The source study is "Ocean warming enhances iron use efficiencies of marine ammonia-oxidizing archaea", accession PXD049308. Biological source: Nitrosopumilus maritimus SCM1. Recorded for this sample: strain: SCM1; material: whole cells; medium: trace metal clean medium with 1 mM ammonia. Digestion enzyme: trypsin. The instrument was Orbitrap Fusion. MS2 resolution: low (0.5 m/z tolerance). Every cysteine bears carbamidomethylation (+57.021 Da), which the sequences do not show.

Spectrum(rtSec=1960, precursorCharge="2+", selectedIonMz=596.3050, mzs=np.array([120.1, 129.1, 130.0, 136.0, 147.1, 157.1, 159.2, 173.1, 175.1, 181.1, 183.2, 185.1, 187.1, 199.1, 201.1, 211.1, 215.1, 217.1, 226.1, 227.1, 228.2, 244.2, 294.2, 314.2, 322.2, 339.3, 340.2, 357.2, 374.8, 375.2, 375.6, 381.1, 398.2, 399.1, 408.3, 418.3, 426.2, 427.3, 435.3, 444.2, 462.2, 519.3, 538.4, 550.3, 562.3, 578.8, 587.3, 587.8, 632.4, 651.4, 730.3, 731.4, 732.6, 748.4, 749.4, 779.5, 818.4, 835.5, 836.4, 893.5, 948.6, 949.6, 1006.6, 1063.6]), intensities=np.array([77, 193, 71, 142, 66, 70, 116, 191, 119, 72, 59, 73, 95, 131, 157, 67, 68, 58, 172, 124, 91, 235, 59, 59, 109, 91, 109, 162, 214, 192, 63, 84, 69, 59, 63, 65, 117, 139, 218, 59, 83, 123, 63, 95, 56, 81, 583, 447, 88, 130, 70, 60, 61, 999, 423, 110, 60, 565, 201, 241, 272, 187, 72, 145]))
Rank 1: QDLSPTDLFR [very strong, 99%]
Share of listed intensity explained: 58%; Bonds covered: 9 of 9; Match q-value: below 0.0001; Order not fixed by the main ion series: none
Fragment ions: {"y1": 175.1, "y2": 322.2, "y3": 435.3, "y4": 550.3, "y5": 651.4, "y6": 748.4, "y6(2+)": 374.8, "y7": 835.5, "y8": 948.6, "y9": 1063.6, "b2": 244.2, "b3": 357.2, "b4": 444.2, "y1-H2O": 157.1, "y7-NH3": 818.4, "b2-H2O": 226.1, "b3-H2O": 339.3, "b3-NH3": 340.2, "b4-H2O": 426.2, "b4-NH3": 427.3, "prec-H2O(2+)": 587.3, "imm. F": 120.1, "y6 13C": 749.4, "y7 13C": 836.4, "y8 13C": 949.6}